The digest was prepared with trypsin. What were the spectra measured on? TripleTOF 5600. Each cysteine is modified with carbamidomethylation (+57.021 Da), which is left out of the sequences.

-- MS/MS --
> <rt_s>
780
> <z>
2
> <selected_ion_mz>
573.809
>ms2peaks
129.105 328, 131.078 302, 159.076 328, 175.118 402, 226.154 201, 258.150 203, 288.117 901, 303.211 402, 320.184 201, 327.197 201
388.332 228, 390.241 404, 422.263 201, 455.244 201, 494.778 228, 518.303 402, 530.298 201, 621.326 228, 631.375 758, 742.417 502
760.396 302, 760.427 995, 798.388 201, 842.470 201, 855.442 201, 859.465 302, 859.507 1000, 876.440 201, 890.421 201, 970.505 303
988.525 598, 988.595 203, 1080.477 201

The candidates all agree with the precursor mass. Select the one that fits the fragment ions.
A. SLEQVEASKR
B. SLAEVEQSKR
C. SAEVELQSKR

C, peptide SAEVELQSKR. The b and y ion matches total 4 for A, 5 for B and 11 for C.

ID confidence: 0.99
Matched peaks: y1 at 175.118; y2 at 303.211; y3 at 390.241; y4 at 518.303; y6 at 760.427; y7 at 859.507; y8 at 988.525; y8^2 at 494.778; y9^2 at 530.298; b2 at 159.076; b3 at 288.117; y6-H2O at 742.417; y7-NH3 at 842.470